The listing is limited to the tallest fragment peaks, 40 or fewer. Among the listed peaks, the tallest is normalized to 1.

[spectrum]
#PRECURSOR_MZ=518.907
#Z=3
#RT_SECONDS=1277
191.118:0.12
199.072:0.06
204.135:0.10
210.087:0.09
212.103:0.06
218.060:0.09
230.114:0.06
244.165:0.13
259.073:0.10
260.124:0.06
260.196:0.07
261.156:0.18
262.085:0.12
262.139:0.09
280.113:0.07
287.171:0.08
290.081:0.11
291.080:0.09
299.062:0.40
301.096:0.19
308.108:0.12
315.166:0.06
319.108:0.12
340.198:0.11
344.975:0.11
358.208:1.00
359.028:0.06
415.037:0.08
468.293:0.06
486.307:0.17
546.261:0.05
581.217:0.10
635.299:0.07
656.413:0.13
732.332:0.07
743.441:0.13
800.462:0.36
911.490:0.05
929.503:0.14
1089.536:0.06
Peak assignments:
- y4+, 358.208
- y9+, 800.462
- C(cam)GT-H2O internal, 301.096
- y3+, 261.156
- y5+, 486.307
- y10+, 929.503
- y8+, 743.441
- y7+, 656.413
- b2+, 308.108
- TC(cam) internal, 262.085
- C(cam)GT internal, 319.108
- C(cam)E internal, 290.081
- y4-H2O+, 340.198
- y2+, 204.135
- C(cam)G internal, 218.060
- a2+, 280.113
- y11+, 1089.536
- GSGL internal, 315.166
- PGG internal, 212.103
- y10-H2O+, 911.490
Leading candidate: FC(cam)GTC(cam)EGSGLKPGGK [99%]
Mods: carbamidomethylation on C2 and carbamidomethylation on C5
Explained intensity: 63%
Bonds covered: 10 of 14
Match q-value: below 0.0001
Protein match: DnaJ protein (LMXM_21_0490, E9AV16)
Location: 137-151
Taxon: Leishmania mexicana

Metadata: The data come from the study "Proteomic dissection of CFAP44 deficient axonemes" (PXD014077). Biological source: Leishmania mexicana MHOM/GT/2001/U1103. Recorded for this sample: strain: MHOM/GT/2001/U1103 Cas9 T7; material: flagellar skeletons (axonemes) of promastigotes; genotype: parental (Cas9 T7); extract: detergent- and salt-insoluble flagellar skeleton fraction. Proteolysis: trypsin. These are HCD spectra acquired on Q Exactive.